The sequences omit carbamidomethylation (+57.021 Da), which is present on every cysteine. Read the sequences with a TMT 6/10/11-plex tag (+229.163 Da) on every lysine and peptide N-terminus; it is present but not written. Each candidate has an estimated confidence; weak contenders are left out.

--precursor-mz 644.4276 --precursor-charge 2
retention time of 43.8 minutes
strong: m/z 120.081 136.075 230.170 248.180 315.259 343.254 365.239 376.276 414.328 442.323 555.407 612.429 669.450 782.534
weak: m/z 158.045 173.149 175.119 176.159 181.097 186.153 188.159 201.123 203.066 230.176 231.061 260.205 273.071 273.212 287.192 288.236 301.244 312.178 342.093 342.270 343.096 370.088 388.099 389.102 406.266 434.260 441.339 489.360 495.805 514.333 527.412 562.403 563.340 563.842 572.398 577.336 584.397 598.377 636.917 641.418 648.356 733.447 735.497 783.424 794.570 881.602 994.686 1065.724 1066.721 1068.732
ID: LVLPM(+15.99)IK - strong, 95%
PTMs: oxidation on M5
Error: +0.4 ppm
Explained intensity: 61%
Residues the ladder does not order: P4-M5
Peak labels: 230.17 -> whole tag; 315.26 -> a1; 343.25 -> b1; 376.28 -> y1; 414.33 -> a2; 442.32 -> b2; 489.36 -> y2; 527.41 -> a3; 555.41 -> b3; 572.40 -> y3-CH4SO; 612.43 -> p-CH4SO++; 669.45 -> y4-CH4SO; 733.45 -> y4; 735.50 -> b5-CH4SO; 782.53 -> y5-CH4SO; 881.60 -> y6-CH4SO

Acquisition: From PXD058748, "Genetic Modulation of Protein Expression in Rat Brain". The sample under study is from Rattus norvegicus. Experimental condition: material: whole brain. Digestion protease: trypsin. The instrument was Orbitrap Fusion, and the fragmentation method was HCD.